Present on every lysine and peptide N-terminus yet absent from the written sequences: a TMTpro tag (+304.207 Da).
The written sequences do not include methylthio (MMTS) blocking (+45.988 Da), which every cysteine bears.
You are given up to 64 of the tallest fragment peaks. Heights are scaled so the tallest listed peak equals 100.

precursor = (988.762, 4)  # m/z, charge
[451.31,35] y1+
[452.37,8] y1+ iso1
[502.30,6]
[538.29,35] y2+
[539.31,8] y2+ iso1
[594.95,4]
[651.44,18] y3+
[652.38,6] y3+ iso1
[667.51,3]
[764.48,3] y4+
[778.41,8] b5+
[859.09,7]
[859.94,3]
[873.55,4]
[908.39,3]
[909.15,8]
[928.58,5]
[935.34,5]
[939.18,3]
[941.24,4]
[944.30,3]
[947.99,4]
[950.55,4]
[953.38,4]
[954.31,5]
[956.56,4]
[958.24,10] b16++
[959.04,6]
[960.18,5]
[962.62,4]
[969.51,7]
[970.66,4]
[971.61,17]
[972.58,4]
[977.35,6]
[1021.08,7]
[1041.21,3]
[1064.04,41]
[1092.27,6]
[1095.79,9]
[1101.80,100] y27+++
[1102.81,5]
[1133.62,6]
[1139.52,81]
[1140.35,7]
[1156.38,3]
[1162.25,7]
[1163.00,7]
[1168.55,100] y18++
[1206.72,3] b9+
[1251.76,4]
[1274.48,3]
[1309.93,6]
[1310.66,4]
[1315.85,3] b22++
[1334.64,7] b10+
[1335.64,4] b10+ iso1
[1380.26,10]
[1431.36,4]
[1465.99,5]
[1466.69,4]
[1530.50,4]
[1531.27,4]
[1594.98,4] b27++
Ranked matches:
1. AATTEPETTQPEGVVVN(deam)GREEEQTAEEILSK (tentative, 55%)

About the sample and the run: The sample was obtained from Homo sapiens. Recorded for this sample: strain: neuroblastoma cell line expressing inducible ALK-BirA*; material: cells; extract: streptavidin pull-down of biotinylated proteins. enzyme=trypsin. Recorded with CID fragmentation (instrument: Orbitrap Fusion Lumos). Fragment masses are of low resolution, good to about 0.5 m/z.